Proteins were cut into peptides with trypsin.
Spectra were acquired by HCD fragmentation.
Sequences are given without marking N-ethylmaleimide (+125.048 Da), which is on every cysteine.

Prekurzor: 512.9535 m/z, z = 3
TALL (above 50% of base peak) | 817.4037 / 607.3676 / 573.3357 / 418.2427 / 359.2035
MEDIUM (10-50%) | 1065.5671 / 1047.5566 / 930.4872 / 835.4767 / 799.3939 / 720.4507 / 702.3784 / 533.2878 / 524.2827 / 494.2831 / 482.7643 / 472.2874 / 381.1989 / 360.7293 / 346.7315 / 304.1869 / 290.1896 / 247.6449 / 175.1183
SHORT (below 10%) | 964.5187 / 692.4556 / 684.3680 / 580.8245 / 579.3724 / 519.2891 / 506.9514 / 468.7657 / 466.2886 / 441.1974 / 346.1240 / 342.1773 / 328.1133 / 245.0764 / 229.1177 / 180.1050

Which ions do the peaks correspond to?
175.1183 -> y1; 359.2035 -> y3; 180.1050 -> y3++; 472.2874 -> y4; 573.3357 -> y5; 702.3784 -> y6; 817.4037 -> y7; 930.4872 -> y8; 381.1989 -> b3; 494.2831 -> b4; 247.6449 -> b4++; 607.3676 -> b5; 304.1869 -> b5++; 720.4507 -> b6; 360.7293 -> b6++; 835.4767 -> b7; 418.2427 -> b7++; 964.5187 -> b8; 482.7643 -> b8++; 1065.5671 -> b9; 533.2878 -> b9++; 342.1773 -> y3-NH3; 684.3680 -> y6-H2O; 799.3939 -> y7-H2O; 1047.5566 -> b9-H2O; 524.2827 -> b9-H2O++; 580.8245 -> b10-H2O++; 466.2886 -> a4; 579.3724 -> a5; 692.4556 -> a6; 506.9514 -> prec-H2O+++; 229.1177 -> ID internal; 245.0764 -> DE internal; 328.1133 -> DET-H2O internal; 346.1240 -> DET internal

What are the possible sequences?
SRHLLIDETIPSR [0.99]

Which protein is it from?
Nucleoporin Pom152 (Rt10032_c02g0771, A0A511KBG3, Rhodotorula toruloides), residues 477 to 489 (shared; other genes: 1).

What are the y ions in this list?
y1, y3, y4, y5, y6, y7 and y8.

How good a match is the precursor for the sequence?
Using the theoretical m/z of 512.9546, one obtains an error of -2.2 ppm.

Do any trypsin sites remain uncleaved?
1, on the C-terminal side of R2.